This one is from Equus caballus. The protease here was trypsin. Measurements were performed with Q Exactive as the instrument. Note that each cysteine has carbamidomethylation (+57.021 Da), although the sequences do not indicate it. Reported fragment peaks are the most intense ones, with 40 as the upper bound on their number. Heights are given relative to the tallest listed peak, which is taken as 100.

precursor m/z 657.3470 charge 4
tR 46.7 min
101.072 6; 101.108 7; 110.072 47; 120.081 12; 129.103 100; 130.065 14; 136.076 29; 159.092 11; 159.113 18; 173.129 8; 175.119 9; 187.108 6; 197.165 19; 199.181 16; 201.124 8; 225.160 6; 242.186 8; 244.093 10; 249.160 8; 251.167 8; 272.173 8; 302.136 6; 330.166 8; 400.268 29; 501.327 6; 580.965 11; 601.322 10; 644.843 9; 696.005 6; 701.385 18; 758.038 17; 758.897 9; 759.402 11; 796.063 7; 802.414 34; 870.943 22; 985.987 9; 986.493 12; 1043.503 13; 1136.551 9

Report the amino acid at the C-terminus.
That is arginine (R).

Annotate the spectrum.
ion	m/z
y(1) +R	175.12
y(4) +RIG	501.33
y(4)++	251.17
y(11)++	644.84
y(12)++ +I	701.39
y(13)++ +D	758.90
y(14)++ +S	802.41
y(15)++ +H	870.94
y(15)+++	580.97
y(17)++ +TE	985.99
y(18)++ +D	1043.50
y(18)+++	696.01
y(20)++ +SV	1136.55
y(20)+++	758.04
b(2) +KL	242.19
b(2)-NH3	225.16
a(1)	101.11
internal SV-CO	159.11
internal IS-CO	173.13
internal SV	187.11
internal IS	201.12
internal SVD	302.14
imm(Q)	101.07
imm(H)	110.07
imm(Y)	136.08
y(13)++ isotope	759.40
y(17)++ isotope	986.49

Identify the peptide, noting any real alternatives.
KLISVDTEHSDIYLQNGPDRIGR, probability 99%

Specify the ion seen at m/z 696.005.
The peak at m/z 696.005 belongs to y(18)+++, i.e. the last 18 residues (DTEHSDIYLQNGPDRIGR), charge 3+.

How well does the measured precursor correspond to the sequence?
m/z calculated: 657.3450. Resulting error: +3.0 ppm.

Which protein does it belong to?
Ceruloplasmin (CP, F6PQ46), residues 42 to 64.

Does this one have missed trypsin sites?
Uncut after K1 and R20; total 2.